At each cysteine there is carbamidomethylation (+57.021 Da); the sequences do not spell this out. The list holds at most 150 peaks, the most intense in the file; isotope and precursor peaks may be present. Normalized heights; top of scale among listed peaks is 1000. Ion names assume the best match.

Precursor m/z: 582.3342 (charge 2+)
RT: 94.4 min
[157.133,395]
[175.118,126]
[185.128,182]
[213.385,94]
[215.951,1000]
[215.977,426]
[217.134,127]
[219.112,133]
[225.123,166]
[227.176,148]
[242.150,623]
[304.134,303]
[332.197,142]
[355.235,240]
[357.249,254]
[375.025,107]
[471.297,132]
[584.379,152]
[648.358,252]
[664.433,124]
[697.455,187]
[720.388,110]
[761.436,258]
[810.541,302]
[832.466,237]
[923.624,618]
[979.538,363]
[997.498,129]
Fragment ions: 175.12: y1; 648.36: y5; 761.44: y6; 832.47: y7; 979.54: y8; 185.13: b2; 332.20: b3; 471.30: y4-NH3; 157.13: a2
Best match: ALFALCSLLR 99%
Molecular formula: C53H90N14O13S; Calculated mass: 1162.6533 Da; Bond coverage: 5 of 9; Protein: Nucleotide exchange factor SIL1 (SIL1, Q32KV6); Protein positions: 290-299; Taxon: Bos taurus; Neutral mass: 1162.654 Da

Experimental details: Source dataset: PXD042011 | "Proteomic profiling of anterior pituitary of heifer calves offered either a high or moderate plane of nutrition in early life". The sample was obtained from Bos taurus. The digest was prepared with trypsin. The mass spectrometer used was Q Exactive HF, with HCD as the fragmentation method.